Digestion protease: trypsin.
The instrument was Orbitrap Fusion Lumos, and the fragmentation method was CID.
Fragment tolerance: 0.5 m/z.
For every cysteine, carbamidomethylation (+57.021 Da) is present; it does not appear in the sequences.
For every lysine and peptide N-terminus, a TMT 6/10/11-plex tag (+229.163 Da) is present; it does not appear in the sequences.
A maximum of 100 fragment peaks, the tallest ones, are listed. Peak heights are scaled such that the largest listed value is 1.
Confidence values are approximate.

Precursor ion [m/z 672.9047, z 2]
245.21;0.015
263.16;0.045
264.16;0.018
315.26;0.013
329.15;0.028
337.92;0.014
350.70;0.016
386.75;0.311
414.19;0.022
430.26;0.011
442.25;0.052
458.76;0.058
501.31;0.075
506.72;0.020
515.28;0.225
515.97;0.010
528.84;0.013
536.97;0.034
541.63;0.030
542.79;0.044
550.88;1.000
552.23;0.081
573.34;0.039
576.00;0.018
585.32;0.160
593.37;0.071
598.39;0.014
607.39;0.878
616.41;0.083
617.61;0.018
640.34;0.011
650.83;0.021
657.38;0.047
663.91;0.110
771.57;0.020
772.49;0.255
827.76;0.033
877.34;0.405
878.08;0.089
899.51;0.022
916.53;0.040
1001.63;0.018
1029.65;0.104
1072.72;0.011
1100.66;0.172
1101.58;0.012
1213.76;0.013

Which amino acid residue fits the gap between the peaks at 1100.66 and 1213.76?
A residue mass of 113.08, that of leucine or isoleucine (L/I), matches the observed gap of 113.10.

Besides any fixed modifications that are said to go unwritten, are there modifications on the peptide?
Negative.

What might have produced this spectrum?
RTAVDSGIALL, secure

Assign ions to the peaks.
245.21 y2+
386.75 b5++
458.76 b7++
515.28 b8++
550.88 b9++
573.34 y6+
607.39 b10++
657.38 b4+
663.91 prec-H2O++
772.49 b5+
899.51 b7-NH3+
916.53 b7+
1029.65 b8+
1100.66 b9+
1101.58 b9+ isotope
1213.76 b10+

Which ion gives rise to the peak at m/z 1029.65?
Ion: b8+. m/z: 1029.65. Corresponds to the first 8 residues (RTAVDSGI), charge 1+.

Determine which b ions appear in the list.
b4, b5, b7, b8, b9 and b10.

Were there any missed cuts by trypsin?
1, located after R1.

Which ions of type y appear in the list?
y2 and y6.